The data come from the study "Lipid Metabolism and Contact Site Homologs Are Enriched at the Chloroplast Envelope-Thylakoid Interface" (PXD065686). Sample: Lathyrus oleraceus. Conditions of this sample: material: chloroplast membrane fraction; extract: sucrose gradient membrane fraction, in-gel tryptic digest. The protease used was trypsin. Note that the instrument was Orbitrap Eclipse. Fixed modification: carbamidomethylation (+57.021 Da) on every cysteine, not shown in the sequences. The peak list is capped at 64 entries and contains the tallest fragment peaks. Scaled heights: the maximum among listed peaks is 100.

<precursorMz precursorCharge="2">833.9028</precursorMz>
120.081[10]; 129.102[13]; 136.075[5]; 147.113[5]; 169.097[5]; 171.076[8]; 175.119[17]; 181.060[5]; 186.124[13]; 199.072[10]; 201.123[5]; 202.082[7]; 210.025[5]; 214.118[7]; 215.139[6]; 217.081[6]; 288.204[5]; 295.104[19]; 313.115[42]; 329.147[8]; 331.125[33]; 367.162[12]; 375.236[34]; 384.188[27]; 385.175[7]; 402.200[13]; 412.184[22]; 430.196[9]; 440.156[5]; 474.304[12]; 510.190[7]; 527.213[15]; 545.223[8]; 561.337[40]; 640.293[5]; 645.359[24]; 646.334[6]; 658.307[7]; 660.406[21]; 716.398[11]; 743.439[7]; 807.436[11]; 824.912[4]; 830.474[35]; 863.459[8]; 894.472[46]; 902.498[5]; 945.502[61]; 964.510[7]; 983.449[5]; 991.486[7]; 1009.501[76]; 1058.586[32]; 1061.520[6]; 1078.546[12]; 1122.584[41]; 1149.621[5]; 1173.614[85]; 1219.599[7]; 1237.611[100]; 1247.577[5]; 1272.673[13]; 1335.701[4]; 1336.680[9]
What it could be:
1) ESNVDLDSM[+15.9949]VSVSLR 0.99
PTMs: oxidation on M9
Monoisotopic mass: 1665.7880 Da
Error: +1.8 ppm
Matched intensity: 77%
Backbone bonds with an ion: 13 of 14
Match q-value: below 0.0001
Measured neutral mass: 1665.791 Da
Residues whose order the peaks leave open: E1-S2
Assigned peaks:
175.119 → y1
186.124 → internal NV-CO
199.072 → b2-H2O
201.123 → internal SL
202.082 → internal SN
214.118 → internal NV
217.081 → b2
288.204 → y2
313.115 → b3-H2O
329.147 → internal NVD
331.125 → b3
375.236 → y3
402.200 → a4
412.184 → b4-H2O
430.196 → b4
474.304 → y4
527.213 → b5-H2O
545.223 → b5
561.337 → y5
640.293 → b6-H2O
658.307 → b6
660.406 → y6
743.439 → y7-CH4SO
807.436 → y7
830.474 → y8-CH4SO
894.472 → y8
945.502 → y9-CH4SO
991.486 → y9-H2O
1009.501 → y9
1058.586 → y10-CH4SO
1122.584 → y10
1173.614 → y11-CH4SO
1219.599 → y11-H2O
1237.611 → y11
1336.680 → y12